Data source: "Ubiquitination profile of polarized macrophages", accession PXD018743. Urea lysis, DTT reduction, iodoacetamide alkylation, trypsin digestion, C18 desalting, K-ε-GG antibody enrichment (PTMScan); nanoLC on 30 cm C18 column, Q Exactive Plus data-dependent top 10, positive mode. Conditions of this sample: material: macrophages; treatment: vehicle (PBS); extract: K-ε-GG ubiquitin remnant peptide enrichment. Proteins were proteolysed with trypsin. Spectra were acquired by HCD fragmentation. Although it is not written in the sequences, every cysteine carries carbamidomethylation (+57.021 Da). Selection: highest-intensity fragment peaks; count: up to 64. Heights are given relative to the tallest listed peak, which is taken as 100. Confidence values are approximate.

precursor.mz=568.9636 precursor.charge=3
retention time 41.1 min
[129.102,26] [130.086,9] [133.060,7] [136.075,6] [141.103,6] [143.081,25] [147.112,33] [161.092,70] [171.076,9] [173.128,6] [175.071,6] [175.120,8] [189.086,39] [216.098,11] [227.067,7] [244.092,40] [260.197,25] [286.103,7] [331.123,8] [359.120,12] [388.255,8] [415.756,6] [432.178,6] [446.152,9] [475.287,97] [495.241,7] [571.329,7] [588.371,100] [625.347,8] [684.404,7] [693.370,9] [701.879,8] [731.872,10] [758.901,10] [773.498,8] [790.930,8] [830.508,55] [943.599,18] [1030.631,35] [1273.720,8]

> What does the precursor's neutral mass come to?
The value is 1703.869 Da, the product of (m/z − 1.00728) and 3.

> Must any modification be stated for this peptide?
Yes, a diglycine remnant of ubiquitin on K9.

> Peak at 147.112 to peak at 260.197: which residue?
A difference of 113.085 is observed; it matches leucine or isoleucine (L/I), residue mass 113.084.

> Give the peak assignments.
147.112 (y1), 260.197 (y2), 388.255 (y3), 475.287 (y4), 588.371 (y5), 830.508 (y6), 415.756 (y6²⁺), 943.599 (y7), 1030.631 (y8), 1273.720 (y10), 758.901 (y12²⁺), 189.086 (b2), 432.178 (b4), 129.102 (y1-H2O), 130.086 (y1-NH3), 571.329 (y9-NH3²⁺), 171.076 (b2-H2O), 286.103 (b3-H2O), 161.092 (a2), 216.098 (int(QS)), 244.092 (int(DQ)), 331.123 (int(SDQ)), 359.120 (int(DQD)), 446.152 (int(SDQD))

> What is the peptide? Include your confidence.
  TSDQDQSLK[+114.0429]ISQLK (99%)

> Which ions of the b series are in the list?
b2 and b4.

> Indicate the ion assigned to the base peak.
The signal at m/z 588.371 corresponds to y5, namely the last 5 residues (ISQLK), charge 1+.